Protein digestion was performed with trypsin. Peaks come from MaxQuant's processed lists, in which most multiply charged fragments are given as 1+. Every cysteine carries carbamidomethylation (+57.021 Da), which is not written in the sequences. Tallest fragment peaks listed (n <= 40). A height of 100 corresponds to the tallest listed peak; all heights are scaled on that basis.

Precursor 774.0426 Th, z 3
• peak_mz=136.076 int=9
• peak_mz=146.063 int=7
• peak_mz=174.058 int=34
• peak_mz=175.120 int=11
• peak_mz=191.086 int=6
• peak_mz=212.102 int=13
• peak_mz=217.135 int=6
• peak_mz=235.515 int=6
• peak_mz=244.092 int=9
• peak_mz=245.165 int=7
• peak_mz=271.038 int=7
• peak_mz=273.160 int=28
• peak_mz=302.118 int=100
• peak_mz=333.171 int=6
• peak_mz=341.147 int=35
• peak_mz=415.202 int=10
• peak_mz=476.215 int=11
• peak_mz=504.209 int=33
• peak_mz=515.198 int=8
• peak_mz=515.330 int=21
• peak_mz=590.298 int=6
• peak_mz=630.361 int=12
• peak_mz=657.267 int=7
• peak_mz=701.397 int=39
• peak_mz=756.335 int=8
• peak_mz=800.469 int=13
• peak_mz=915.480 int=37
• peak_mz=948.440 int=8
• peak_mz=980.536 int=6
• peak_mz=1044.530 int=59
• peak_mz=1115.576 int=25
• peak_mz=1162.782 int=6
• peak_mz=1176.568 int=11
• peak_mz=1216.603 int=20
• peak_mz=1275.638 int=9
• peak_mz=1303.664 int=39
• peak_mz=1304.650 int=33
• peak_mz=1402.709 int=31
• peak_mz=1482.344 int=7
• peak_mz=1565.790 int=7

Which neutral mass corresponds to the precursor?
2319.106 Da [(m/z − 1.00728) × 3].

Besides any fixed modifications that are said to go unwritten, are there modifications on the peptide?
Yes. Present: acetylation on the N-terminus.

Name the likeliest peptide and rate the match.
[Acetyl]-MQIPNEYVSTAEDVADQVIR - confident

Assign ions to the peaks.
* 136.076 = immonium Y
* 146.063 = a(1)
* 174.058 = b(1)
* 175.120 = y(1)
* 212.102 = int PN
* 244.092 = int NE
* 302.118 = b(2)
* 341.147 = int PNE
* 415.202 = b(3)
* 504.209 = int PNEY
* 515.330 = y(4)
* 630.361 = y(5)
* 701.397 = y(6)
* 800.469 = y(7)
* 915.480 = y(8)
* 1044.530 = y(9)
* 1115.576 = y(10)
* 1216.603 = y(11)
* 1303.664 = y(12)
* 1402.709 = y(13)
* 1565.790 = y(14)

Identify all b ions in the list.
b1, b2 and b3.

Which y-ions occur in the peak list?
y1, y4, y5, y6, y7, y8, y9, y10, y11, y12, y13 and y14.

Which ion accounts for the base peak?
m/z 302.118 is labelled b(2), which refers to the first 2 residues (MQ), charge 1+.

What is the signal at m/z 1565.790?
m/z 1565.790, ion y(14), the last 14 residues (YVSTAEDVADQVIR), charge 1+.